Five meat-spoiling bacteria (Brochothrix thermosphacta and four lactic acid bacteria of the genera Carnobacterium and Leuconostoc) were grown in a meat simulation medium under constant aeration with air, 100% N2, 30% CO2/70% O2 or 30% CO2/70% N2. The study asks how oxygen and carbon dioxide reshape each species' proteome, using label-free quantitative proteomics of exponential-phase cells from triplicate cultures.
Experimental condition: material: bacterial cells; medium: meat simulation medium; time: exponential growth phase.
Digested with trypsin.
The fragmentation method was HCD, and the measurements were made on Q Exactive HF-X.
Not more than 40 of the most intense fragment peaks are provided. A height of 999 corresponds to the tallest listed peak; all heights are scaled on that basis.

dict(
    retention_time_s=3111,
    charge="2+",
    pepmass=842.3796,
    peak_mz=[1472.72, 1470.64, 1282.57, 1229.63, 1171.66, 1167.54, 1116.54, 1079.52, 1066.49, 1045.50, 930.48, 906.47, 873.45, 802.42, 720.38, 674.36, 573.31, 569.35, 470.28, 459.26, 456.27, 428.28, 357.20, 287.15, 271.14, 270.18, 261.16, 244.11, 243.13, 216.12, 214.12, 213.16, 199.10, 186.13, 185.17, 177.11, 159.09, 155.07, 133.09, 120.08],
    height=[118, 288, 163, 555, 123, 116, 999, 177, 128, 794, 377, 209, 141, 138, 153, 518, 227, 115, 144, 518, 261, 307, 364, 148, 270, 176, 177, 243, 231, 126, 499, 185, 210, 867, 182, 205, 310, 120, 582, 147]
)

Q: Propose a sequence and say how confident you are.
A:
1. NVGMDTC(cam)WFNPTNK (high, 99%)

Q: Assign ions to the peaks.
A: 186.13 a2; 459.26 y4; 214.12 b2; 159.09 imm. W; 1470.64 y12; 271.14 b3; 573.31 y5; 906.47 y7; 261.16 y2; 1282.57 y10; 720.38 y6; 120.08 imm. F; 1066.49 y8; 1167.54 y9

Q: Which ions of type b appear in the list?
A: b2 and b3.

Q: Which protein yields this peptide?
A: YjjG family noncanonical pyrimidine nucleotidase (RAK27_01575, A0AAW9JPT9, Carnobacterium maltaromaticum), residues 192 to 205.

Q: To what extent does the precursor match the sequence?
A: Taking 842.3663 as the calculated m/z, the error equals +15.8 ppm.

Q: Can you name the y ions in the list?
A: y2, y4, y5, y6, y7, y8, y9, y10 and y12.